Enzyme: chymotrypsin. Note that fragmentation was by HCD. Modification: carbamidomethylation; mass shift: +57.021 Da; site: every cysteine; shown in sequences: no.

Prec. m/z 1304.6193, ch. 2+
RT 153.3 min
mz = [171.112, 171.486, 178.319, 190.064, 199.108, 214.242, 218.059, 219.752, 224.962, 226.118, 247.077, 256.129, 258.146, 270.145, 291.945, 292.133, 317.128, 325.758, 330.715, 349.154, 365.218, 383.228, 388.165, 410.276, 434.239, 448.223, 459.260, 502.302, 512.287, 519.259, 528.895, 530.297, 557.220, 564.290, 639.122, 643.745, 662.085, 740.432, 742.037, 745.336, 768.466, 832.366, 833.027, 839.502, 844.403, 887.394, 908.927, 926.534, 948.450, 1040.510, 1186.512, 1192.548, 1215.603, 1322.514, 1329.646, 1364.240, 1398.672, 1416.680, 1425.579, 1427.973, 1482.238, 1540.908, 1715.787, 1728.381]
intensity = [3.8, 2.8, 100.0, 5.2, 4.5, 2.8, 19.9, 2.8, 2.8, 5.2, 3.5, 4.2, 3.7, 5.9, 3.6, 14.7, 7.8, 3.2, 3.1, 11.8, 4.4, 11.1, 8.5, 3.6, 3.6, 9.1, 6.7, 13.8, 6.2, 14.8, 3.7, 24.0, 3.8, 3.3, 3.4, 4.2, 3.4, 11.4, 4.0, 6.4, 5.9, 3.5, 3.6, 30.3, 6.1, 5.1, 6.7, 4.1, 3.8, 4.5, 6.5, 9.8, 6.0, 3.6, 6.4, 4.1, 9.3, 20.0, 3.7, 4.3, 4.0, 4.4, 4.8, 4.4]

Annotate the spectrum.
mz,ion
292.133,y2
349.154,y3
448.223,y4
519.259,y5
1192.548,y12
270.145,b3
383.228,b4
530.297,b5
740.432,b7
839.502,b8
926.534,b9
1215.603,b11
1329.646,b12
1416.680,b13
1715.787,b16
365.218,b4-H2O
512.287,b5-H2O
1398.672,b13-H2O
502.302,a5
258.146,int. SVA
317.128,int. VGC
388.165,int. AVGC
459.260,int. PTLF

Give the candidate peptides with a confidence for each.
APTLFPLVSCENSPSDTSSVAVGCL (confidence 0.99)